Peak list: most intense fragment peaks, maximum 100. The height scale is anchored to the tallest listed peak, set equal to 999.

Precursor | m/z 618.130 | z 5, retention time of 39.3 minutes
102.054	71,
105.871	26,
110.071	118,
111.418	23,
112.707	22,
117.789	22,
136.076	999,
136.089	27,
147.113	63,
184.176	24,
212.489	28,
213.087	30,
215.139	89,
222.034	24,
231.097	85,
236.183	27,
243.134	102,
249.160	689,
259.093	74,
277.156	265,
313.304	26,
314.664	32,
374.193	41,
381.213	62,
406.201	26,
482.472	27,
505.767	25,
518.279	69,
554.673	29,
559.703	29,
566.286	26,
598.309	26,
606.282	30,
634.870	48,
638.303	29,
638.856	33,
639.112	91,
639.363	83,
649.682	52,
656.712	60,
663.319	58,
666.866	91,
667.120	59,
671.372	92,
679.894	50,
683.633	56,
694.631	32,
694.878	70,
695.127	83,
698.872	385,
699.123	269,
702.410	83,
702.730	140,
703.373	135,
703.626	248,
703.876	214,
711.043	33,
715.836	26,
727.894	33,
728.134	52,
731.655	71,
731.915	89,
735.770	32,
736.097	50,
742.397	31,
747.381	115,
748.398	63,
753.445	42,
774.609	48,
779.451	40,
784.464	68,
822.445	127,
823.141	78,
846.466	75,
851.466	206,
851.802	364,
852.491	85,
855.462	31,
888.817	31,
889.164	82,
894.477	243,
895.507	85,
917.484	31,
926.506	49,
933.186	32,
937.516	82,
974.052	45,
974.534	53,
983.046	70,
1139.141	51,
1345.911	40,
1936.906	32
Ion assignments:
- 102.054: E immonium
- 110.071: H immonium
- 136.076: Y immonium
- 147.113: y1
- 249.160: a2
- 277.156: b2
- 374.193: y6(2+)
- 381.213: y3
- 406.201: b3
- 518.279: y4
- 638.303: b10(2+)
- 656.712: y17(3+)
- 747.381: y6
- 822.445: y21(3+)
- 851.466: y22(3+)
- 851.802: y22(3+)+i
- 894.477: y23(3+)
Peptide call: YLEESNFVHRDLAARNVLLVTQHYAK (0.90)
Modified residues: none | Theoretical neutral mass: 3085.6098 Da | Source protein: Tyrosine-protein kinase SYK (SYK, P43405) | Residues: 484-509 | Protein's organism: Homo sapiens | Neutral mass: 3085.614 Da

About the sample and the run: The sample material stems from Homo sapiens. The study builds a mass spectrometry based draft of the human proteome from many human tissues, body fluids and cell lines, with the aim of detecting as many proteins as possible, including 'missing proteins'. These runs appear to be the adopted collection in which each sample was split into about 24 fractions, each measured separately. Protease used: trypsin. Peptide fragmentation: HCD.